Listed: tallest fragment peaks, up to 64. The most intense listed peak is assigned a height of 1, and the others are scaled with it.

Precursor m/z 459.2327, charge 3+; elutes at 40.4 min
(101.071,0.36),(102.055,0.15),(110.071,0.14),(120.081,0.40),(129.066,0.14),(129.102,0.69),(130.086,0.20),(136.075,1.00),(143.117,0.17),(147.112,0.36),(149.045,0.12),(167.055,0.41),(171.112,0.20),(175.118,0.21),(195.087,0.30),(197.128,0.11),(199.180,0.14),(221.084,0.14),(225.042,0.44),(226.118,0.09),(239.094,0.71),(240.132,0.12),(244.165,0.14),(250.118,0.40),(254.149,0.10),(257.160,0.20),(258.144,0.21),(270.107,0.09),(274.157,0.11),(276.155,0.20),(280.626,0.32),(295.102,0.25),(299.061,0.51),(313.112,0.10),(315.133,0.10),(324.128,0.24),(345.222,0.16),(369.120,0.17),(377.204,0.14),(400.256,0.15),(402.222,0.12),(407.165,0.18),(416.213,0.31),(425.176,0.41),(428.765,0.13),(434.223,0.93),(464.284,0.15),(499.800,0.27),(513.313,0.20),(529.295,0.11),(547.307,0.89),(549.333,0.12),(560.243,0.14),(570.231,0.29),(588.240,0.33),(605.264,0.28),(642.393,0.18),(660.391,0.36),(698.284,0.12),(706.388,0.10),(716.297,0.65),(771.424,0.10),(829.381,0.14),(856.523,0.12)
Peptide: GHETYQIIGTEK
Certainty: almost certain, 99%
Modifications: none
Theoretical neutral mass: 1374.6779 Da
Bond coverage: 10 of 11
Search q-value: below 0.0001
Explained peaks:
(101.071,0.36) = Imm-Q,(102.055,0.15) = Imm-E,(110.071,0.14) = Imm-H,(120.081,0.40) = ?,(129.066,0.14) = ?,(129.102,0.69) = y1-H2O+,(130.086,0.20) = y1-NH3+,(136.075,1.00) = Imm-Y,(143.117,0.17) = internal-IG-CO,(147.112,0.36) = y1+,(149.045,0.12) = ?,(167.055,0.41) = ?,(171.112,0.20) = internal-IG,(175.118,0.21) = ?,(195.087,0.30) = b2+,(197.128,0.11) = ?,(199.180,0.14) = ?,(221.084,0.14) = ?,(225.042,0.44) = ?,(226.118,0.09) = ?,(239.094,0.71) = ?,(240.132,0.12) = ?,(244.165,0.14) = ?,(250.118,0.40) = ?,(254.149,0.10) = ?,(257.160,0.20) = ?,(258.144,0.21) = y2-H2O+,(270.107,0.09) = ?,(274.157,0.11) = y5++,(276.155,0.20) = y2+,(280.626,0.32) = ?,(295.102,0.25) = ?,(299.061,0.51) = ?,(313.112,0.10) = ?,(315.133,0.10) = ?,(324.128,0.24) = b3+,(345.222,0.16) = ?,(369.120,0.17) = ?,(377.204,0.14) = y3+,(400.256,0.15) = ?,(402.222,0.12) = ?,(407.165,0.18) = b4-H2O+,(416.213,0.31) = y4-H2O+,(425.176,0.41) = b4+,(428.765,0.13) = ?,(434.223,0.93) = y4+,(464.284,0.15) = ?,(499.800,0.27) = ?,(513.313,0.20) = ?,(529.295,0.11) = y5-H2O+,(547.307,0.89) = y5+,(549.333,0.12) = ?,(560.243,0.14) = a5+,(570.231,0.29) = b5-H2O+,(588.240,0.33) = b5+,(605.264,0.28) = ?,(642.393,0.18) = ?,(660.391,0.36) = y6+,(698.284,0.12) = b6-H2O+,(706.388,0.10) = ?,(716.297,0.65) = b6+,(771.424,0.10) = y7-NH3+,(829.381,0.14) = b7+,(856.523,0.12) = ?

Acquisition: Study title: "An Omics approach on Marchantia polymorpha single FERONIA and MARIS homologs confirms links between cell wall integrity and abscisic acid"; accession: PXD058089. The sample material stems from Marchantia polymorpha. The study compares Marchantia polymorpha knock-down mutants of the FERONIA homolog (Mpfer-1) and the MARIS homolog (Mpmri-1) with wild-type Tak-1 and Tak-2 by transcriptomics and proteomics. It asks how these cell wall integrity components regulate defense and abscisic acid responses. The sample: run type: fraction series; material: thallus with rhizoids; pooled conditions: Tak-1, Tak-2, Mpfer-1, Mpmri-1; extract: strong cation exchange fractionation; fraction: SCX fraction 8. The proteins were cleaved with trypsin. The peptide ions were fragmented by HCD; the mass spectrometer was Q Exactive Plus.